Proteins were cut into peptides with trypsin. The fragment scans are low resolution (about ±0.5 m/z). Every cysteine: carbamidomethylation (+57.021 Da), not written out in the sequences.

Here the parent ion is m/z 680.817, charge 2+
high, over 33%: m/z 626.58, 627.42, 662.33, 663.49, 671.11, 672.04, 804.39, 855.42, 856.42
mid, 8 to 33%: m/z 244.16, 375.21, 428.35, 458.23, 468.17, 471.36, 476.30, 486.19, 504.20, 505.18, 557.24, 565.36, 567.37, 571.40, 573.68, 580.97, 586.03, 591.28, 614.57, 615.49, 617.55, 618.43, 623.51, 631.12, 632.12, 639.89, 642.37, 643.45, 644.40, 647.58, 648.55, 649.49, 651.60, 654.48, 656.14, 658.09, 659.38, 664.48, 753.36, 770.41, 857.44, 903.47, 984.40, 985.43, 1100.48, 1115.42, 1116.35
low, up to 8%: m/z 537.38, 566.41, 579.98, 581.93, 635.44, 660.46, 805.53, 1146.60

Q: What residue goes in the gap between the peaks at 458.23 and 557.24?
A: The distance between the peaks is 99.01, which fits the residue mass of valine (V), 99.07.

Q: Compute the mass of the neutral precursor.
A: The calculation (m/z − 1.00728) × 2 returns 1359.619 Da.

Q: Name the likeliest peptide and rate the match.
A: DVNEVNVDSQNK (confidence 0.90)

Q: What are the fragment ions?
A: 244.16 y2-NH3, 458.23 b4, 476.30 y4, 557.24 b5, 591.28 y5, 623.51 y11(2+), 753.36 b7-NH3, 770.41 b7, 804.39 y7, 805.53 y7+i, 903.47 y8, 1100.48 b10, 1146.60 y10

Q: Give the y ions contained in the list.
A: y4, y5, y7, y8, y10 and y11.